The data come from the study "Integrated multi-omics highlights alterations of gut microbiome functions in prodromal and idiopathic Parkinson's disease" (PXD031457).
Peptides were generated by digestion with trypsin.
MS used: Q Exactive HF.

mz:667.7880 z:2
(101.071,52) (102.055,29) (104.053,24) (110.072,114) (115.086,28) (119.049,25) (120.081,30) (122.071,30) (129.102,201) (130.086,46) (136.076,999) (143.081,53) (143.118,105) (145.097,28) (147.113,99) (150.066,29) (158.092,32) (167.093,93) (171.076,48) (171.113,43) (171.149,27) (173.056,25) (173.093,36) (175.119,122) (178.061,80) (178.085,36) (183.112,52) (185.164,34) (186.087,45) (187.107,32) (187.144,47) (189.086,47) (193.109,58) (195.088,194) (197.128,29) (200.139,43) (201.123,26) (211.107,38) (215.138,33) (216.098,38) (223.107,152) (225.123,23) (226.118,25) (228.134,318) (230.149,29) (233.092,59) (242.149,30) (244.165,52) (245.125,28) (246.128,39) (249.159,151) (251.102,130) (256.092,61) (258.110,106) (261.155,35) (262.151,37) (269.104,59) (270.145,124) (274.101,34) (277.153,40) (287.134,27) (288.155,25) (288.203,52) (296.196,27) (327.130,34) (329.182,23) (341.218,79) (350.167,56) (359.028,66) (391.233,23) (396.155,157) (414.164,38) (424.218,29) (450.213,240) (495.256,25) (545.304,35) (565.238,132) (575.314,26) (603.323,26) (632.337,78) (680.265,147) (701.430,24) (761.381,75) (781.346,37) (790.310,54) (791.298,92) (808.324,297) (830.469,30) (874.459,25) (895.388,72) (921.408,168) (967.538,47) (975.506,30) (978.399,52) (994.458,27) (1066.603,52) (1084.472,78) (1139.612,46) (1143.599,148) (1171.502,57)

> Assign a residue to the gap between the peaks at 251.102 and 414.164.
A residue mass of 163.063, that of tyrosine (Y), matches the observed gap of 163.062.

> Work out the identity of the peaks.
ion	m/z
y1 +R	175.119
y2 +S	262.151
y4 +GM	450.213
y5 +D	565.238
y6 +D	680.265
y7 +Q	808.324
y8 +I	921.408
y9 +Y	1084.472
y10 +S	1171.502
b2 +YS	251.102
b3 +Y	414.164
y1-NH3	158.092
y2-NH3	245.125
y7-H2O	790.310
y7-NH3	791.298
b2-H2O	233.092
b3-H2O	396.155
a2	223.107
int DG	173.056
int IQ	242.149
int YI-CO	249.159
int YI	277.153
imm Q	101.071
imm M	104.053
imm Y	136.076

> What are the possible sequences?
YSYIQDDGMSR
Probability: 99%
Other contenders: none

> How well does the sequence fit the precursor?
The theoretical value, m/z 667.7877, yields a relative error of +0.4 ppm.

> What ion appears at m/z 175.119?
The ion y1 gives the peak at m/z 175.119; it corresponds to the last residue (R), charge 1+.

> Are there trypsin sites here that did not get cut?
It has none.

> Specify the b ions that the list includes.
b2 and b3.